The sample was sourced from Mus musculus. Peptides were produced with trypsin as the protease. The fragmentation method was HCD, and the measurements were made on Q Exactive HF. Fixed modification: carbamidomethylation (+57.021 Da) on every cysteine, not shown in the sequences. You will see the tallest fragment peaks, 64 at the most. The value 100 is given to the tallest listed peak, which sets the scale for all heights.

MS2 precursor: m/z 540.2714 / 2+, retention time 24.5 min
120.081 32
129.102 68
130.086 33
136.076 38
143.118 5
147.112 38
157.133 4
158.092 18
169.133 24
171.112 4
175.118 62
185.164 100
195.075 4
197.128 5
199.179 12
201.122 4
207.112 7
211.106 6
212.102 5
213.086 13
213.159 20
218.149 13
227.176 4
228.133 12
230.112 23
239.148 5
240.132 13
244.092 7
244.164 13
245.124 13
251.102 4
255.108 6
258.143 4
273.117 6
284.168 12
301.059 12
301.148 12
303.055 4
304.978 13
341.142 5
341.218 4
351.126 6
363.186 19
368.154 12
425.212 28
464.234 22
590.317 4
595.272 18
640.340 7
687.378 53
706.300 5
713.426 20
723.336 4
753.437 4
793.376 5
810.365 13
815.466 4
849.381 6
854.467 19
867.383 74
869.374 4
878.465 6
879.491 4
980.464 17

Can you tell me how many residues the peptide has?
10 residues long.

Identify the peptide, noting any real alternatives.
VLGSQMTSEK
Match confidence: confident

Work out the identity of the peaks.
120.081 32 unknown
129.102 68 y1-H2O
130.086 33 y1-NH3
136.076 38 unknown
143.118 5 unknown
147.112 38 y1
157.133 4 unknown
158.092 18 unknown
169.133 24 unknown
171.112 4 unknown
175.118 62 unknown
185.164 100 a2
195.075 4 unknown
197.128 5 unknown
199.179 12 unknown
201.122 4 unknown
207.112 7 unknown
211.106 6 unknown
212.102 5 unknown
213.086 13 unknown
213.159 20 b2
218.149 13 unknown
227.176 4 unknown
228.133 12 unknown
230.112 23 unknown
239.148 5 unknown
240.132 13 unknown
244.092 7 unknown
244.164 13 unknown
245.124 13 unknown
251.102 4 unknown
255.108 6 internal GSQ-H2O
258.143 4 y2-H2O
273.117 6 internal GSQ
284.168 12 unknown
301.059 12 unknown
301.148 12 unknown
303.055 4 unknown
304.978 13 unknown
341.142 5 unknown
341.218 4 unknown
351.126 6 unknown
363.186 19 y3
368.154 12 unknown
425.212 28 unknown
464.234 22 y4
590.317 4 unknown
595.272 18 y5
640.340 7 unknown
687.378 53 unknown
706.300 5 y6-NH3
713.426 20 unknown
723.336 4 y6
753.437 4 unknown
793.376 5 unknown
810.365 13 y7
815.466 4 unknown
849.381 6 y8-H2O
854.467 19 unknown
867.383 74 y8
869.374 4 unknown
878.465 6 unknown
879.491 4 unknown
980.464 17 y9

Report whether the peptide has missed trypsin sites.
No site was missed.

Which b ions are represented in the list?
b2.